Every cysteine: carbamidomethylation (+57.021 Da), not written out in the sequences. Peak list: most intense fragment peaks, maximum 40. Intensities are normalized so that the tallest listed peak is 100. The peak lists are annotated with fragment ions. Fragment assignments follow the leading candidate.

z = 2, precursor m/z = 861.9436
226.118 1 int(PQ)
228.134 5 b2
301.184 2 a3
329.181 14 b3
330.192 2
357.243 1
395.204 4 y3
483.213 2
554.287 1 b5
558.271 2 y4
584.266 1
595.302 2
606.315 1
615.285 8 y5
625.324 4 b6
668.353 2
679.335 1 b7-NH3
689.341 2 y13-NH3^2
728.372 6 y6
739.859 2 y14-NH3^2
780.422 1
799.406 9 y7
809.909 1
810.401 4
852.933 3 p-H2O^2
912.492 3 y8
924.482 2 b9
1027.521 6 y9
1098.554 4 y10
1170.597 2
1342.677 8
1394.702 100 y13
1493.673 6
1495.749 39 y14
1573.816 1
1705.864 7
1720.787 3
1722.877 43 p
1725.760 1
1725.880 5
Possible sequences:
  NITPQAADIALGYYGR	99%
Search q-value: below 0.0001 | Protein: Methylmalonyl-CoA carboxytransferase (Amuc_2034, B2UP73) | Organism: Akkermansia muciniphila | Neutral mass: 1721.873 Da | Residues whose order the peaks leave open: N1-I2, P4-Q5, Y14-R16

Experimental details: Species sampled: Akkermansia muciniphila ATCC BAA-835. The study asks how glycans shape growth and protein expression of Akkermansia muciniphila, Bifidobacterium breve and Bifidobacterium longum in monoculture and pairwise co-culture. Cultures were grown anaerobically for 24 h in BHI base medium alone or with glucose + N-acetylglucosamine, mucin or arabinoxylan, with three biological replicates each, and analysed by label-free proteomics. Experimental condition: strain: ATCC BAA-835; treatment: monoculture; medium: BHI base medium; material: cell pellet; time: 24 h. Digest: trypsin. Instrument used: timsTOF Pro.